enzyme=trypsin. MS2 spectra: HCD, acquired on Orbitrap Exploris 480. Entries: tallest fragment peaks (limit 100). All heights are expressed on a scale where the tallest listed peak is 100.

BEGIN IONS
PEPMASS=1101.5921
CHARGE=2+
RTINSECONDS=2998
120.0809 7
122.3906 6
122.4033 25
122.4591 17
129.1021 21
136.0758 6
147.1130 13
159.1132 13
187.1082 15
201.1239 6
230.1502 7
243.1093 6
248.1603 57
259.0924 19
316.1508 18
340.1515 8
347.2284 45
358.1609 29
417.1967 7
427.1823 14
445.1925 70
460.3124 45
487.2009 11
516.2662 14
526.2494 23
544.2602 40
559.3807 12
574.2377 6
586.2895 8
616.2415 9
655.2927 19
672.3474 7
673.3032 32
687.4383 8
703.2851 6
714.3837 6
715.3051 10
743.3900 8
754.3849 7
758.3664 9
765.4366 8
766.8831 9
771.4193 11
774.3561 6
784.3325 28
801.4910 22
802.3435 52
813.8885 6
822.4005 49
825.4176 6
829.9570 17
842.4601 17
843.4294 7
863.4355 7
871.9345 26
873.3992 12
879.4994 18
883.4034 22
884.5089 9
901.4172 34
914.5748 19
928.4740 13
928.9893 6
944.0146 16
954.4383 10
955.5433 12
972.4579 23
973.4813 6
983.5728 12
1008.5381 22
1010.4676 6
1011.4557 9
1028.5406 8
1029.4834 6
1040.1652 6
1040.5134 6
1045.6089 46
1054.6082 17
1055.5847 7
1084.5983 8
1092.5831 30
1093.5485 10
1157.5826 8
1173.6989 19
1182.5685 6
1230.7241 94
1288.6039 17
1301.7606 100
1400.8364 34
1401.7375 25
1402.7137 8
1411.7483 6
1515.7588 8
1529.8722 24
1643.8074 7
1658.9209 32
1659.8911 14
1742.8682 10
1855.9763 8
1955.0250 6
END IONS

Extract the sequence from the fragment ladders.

Taking the precursor at m/z 1101.5921 with its charge of 2+, we get a neutral mass of 2201.170 Da.

Take water plus a proton (19.018) as the start and read the y series from the C-terminus:
y1 147.1130: +128.0952 = K
y2 248.1603: +101.0473 = T
y3 347.2284: +99.0681 = V
y4 460.3124: +113.0840 = L/I
y5 559.3807: +99.0683 = V
y6 687.4383: +128.0576 = Q
y7 801.4910: +114.0527 = N
y8 914.5748: +113.0838 = L/I
y9 1045.6089: +131.0341 = M
y10 1173.6989: +128.0900 = K
y11 1230.7241: +57.0252 = G
y12 1301.7606: +71.0365 = A
y13 1400.8364: +99.0758 = V
y14 1529.8722: +129.0358 = E
y15 1658.9209: +129.0487 = E
Subtract the last y ion from the whole peptide (MH+): 543.26 = unidentified residues

The b series goes from the N-terminus, and its starting value is a proton (1.007):
b2 187.1082: +186.1009 = a gap consistent with S + V
b3 316.1508: +129.0426 = E
b4 445.1925: +129.0417 = E
b5 544.2602: +99.0677 = V
b6 673.3032: +129.0430 = E
b7 802.3435: +129.0403 = E
b8 901.4172: +99.0737 = V
b9 972.4579: +71.0407 = A
b10 1029.4834: +57.0255 = G
b11 1157.5826: +128.0992 = K
b12 1288.6039: +131.0213 = M
b? 1643.8074: +355.2035 = unidentified residues
b? 1742.8682: +99.0608 = V
b? 1955.0250: +212.1568 = a gap consistent with L/I + V
Beyond the last b ion, up to the whole peptide (MH+, less water): 229.14 = a gap consistent with K + T

That gives <gap 186.1009>EEVEEVAGKMLNQVLVTK; these steps do not settle the rest. L stands for leucine or isoleucine, which have the same mass.

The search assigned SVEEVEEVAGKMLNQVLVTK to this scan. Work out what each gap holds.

Gap 186.1009 -> SV (186.100)
The whole peptide comes to 2201.161 Da, against 2201.170 measured.

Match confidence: 0.99
Annotation: y1 147.1130; y2 248.1603; y3 347.2284; y4 460.3124; y5 559.3807; y6 687.4383; y7 801.4910; y8 914.5748; y9 1045.6089; y10 1173.6989; y11 1230.7241; y12 1301.7606; y13 1400.8364; y14 1529.8722; y14^2 765.4366; y15 1658.9209; y15^2 829.9570; y16^2 879.4994; y17^2 944.0146; y18^2 1008.5381; b2 187.1082; b3 316.1508; b4 445.1925; b5 544.2602; b6 673.3032; b7 802.3435; b8 901.4172; b9 972.4579; b10 1029.4834; b11 1157.5826; b12 1288.6039; b14 1515.7588; b14^2 758.3664; b15 1643.8074; b15^2 822.4005; b16 1742.8682; b16^2 871.9345; b17 1855.9763; b17^2 928.4740; b18 1955.0250; b19^2 1028.5406; y1-H2O 129.1021; y2-H2O 230.1502; b4-H2O 427.1823; b5-H2O 526.2494; b6-H2O 655.2927; b7-H2O 784.3325; b8-H2O 883.4034; b9-H2O 954.4383; b10-H2O 1011.4557; b15-NH3^2 813.8885; b16-NH3^2 863.4355; a2 159.1132; a4 417.1967; a5 516.2662; a7 774.3561; prec-H2O^2 1092.5831; int. VT 201.1239; int. NQ 243.1093; int. EE 259.0924; int. VEE-H2O 340.1515; int. VEE 358.1609; int. EEVE 487.2009